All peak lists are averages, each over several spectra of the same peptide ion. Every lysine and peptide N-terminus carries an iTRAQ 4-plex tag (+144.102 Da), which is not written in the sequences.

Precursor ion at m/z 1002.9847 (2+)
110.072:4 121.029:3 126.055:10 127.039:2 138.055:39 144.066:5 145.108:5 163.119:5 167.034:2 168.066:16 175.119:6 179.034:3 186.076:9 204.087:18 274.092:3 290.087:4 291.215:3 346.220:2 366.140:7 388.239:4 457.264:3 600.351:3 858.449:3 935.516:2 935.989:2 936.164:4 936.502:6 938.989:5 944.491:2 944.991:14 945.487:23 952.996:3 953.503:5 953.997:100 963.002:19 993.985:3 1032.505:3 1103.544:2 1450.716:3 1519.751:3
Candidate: SRS(ph)FSLASSGNSPISQR
Conf.: probable, 85%
Runners-up: SRSFS(ph)LASSGNSPISQR [outside chance, 5%]
Chemical formula: C77[13C]3H134N26[15N]O31P; Calculated mass: 2003.9548 Da; Bonds covered: 8 of 16; Species: Mus musculus; Order not shown by the fragments: S1-R2, F4-L6, G10-S12, P13-Q16
Peak labels (best match):
m/z 175.12: y1
m/z 600.35: y5
m/z 858.45: y8
m/z 945.49: y9
m/z 1032.51: y10
m/z 1103.54: y11
m/z 1450.72: y14
m/z 388.24: b2
m/z 1519.75: y15-H3PO4
m/z 457.26: b3-H3PO4
m/z 954.00: prec-H3PO4²⁺
m/z 993.99: prec-H2O²⁺
m/z 145.11: cleaved tag

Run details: Biological source: Mus musculus. MS/MS fragmentation: HCD.